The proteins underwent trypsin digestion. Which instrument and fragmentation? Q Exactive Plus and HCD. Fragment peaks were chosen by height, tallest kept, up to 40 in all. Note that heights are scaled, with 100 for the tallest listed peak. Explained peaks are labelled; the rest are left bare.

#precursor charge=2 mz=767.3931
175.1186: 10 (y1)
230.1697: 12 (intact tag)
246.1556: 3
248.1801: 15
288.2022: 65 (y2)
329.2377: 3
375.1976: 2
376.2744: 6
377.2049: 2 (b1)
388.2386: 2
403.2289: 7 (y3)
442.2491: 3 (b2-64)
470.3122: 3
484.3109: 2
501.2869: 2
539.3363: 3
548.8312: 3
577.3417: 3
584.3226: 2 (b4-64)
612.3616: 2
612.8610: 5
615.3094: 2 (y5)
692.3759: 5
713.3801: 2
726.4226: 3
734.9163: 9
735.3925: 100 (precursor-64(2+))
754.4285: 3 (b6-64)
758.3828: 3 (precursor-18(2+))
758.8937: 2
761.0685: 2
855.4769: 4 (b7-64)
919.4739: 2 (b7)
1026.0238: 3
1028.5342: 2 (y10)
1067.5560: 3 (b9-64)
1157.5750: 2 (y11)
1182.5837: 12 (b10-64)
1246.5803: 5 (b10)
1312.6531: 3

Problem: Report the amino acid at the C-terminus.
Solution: That is arginine (R).

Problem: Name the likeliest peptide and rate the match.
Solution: (tmt)-M(ox)EAAGLTPDDIR (confidence 99%)